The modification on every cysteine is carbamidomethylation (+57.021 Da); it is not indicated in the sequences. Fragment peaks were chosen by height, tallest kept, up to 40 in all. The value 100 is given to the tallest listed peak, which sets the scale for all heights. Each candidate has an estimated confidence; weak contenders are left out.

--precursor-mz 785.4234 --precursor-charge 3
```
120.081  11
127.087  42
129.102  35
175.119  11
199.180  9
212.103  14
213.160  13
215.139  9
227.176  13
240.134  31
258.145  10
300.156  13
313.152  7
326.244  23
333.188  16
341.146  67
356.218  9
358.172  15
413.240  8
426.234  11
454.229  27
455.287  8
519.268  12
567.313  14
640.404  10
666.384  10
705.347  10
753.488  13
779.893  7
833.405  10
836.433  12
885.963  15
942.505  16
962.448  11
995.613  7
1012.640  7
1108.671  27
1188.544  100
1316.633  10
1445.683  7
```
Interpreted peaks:
175.12,y1
333.19,y3
519.27,y4
705.35,y5
833.41,y6
962.45,y7
1188.54,y9
1316.63,y10
1445.68,y11
779.89,y12++
836.43,y13++
885.96,y14++
942.51,y15++
358.17,b3
212.10,b2-NH3
341.15,b3-NH3
454.23,b4-NH3
567.31,b5-NH3
666.38,b6-NH3
199.18,internal-IL-CO
213.16,internal-LV
227.18,internal-IL
240.13,internal-EK-H2O
258.15,internal-EK
300.16,internal-GEI
326.24,internal-ILV
356.22,internal-EIL
413.24,internal-GEIL
455.29,internal-EILV
Interpretation: [+43.0058]-KGEILVIIEKPEEQWWSAR
Probability correct: 0.99
Modifications: carbamylation on the N-terminus
Elemental formula: C108H168N28O31
Calculated monoisotopic mass: 2353.2430 Da
Precursor mass error: +2.3 ppm
Share of listed intensity explained: 74%
Cleavages seen: 14 of 18
Protein match: Crk-like protein (CRKL, P46109)
Location: 146-164
Taxon: Homo sapiens

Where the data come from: The biological material was derived from Homo sapiens. Sample conditions: clinical group: histologically normal; time: adult; material: CD4+ T cells; extract: SDS-PAGE gel protein fractionation; method: gel fractionation, LTQ Orbitrap Velos; fraction: 21. Proteins were proteolysed with trypsin. MS/MS fragmentation: HCD.